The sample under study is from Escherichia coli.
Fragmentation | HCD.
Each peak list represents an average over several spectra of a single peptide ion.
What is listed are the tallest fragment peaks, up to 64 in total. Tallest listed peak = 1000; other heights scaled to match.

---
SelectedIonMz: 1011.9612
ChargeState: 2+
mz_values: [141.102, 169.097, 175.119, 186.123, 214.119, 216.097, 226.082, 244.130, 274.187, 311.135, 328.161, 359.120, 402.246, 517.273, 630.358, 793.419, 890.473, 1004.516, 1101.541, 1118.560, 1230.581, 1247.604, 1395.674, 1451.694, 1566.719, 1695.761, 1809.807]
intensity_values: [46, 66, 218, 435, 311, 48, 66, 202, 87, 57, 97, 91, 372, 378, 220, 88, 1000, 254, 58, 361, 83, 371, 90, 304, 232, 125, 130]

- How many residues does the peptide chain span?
  Peptide length = 17 residues.

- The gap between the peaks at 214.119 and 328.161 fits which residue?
  The difference is 114.042, which corresponds to asparagine (N), residue mass 114.043.

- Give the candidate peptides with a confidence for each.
  1. NVNEDGFENNPYLDQVR (0.99)

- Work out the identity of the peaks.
  - 175.119: y1
- 186.123: a2
- 214.119: b2
- 274.187: y2
- 311.135: b3-NH3
- 328.161: b3
- 359.120: int NED
- 402.246: y3
- 517.273: y4
- 630.358: y5
- 793.419: y6
- 890.473: y7
- 1004.516: y8
- 1101.541: y9-NH3
- 1118.560: y9
- 1230.581: y10-NH3
- 1247.604: y10
- 1451.694: y12
- 1566.719: y13
- 1695.761: y14
- 1809.807: y15

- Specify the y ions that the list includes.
  y1, y2, y3, y4, y5, y6, y7, y8, y9, y10, y12, y13, y14 and y15.

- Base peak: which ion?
  The ion y7 gives the peak at m/z 890.473; it corresponds to the last 7 residues (PYLDQVR), charge 1+.

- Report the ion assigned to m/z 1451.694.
  For m/z 1451.694, the assignment is y12: the last 12 residues (GFENNPYLDQVR), charge 1+.